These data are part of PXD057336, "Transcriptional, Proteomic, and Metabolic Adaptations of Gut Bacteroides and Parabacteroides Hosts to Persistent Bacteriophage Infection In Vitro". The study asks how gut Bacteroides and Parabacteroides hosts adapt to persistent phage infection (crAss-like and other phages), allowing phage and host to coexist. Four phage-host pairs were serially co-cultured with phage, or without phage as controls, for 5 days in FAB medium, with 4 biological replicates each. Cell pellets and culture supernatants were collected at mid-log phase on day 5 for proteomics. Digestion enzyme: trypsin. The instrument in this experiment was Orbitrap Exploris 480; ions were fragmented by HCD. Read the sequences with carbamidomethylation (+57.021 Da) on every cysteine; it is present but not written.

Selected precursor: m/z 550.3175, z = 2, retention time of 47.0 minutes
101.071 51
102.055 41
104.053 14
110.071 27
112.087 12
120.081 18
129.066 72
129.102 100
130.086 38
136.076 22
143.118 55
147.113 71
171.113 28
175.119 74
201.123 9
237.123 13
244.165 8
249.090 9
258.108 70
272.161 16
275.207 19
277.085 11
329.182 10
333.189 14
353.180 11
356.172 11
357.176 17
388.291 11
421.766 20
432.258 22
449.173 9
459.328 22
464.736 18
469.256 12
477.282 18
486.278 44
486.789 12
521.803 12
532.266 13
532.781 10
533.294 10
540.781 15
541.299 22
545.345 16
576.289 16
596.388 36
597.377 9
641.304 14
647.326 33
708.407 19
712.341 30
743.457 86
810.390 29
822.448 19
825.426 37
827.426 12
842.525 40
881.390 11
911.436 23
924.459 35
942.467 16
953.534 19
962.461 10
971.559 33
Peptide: GAEVFHALKK
Probability correct: 0.99
Modifications: none
Calculated mass: 1098.6186 Da
Error: +1.7 ppm
Explained intensity: 55%
Backbone bonds with an ion: 9 of 9
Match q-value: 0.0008
Residues the ladder does not order: none
Fragment assignments: 147.113: y1, 275.207: y2, 388.291: y3, 459.328: y4, 596.388: y5, 743.457: y6, 842.525: y7, 421.766: y7++, 971.559: y8, 521.803: y9++, 129.066: b2, 258.108: b3, 357.176: b4, 641.304: b6, 712.341: b7, 825.426: b8, 129.102: y1-H2O, 130.086: y1-NH3, 477.282: y8-H2O++, 101.071: a2, 329.182: a4, 356.172: FHA internal, 469.256: FHAL internal, 102.055: Imm-E, 110.071: Imm-H, 120.081: Imm-F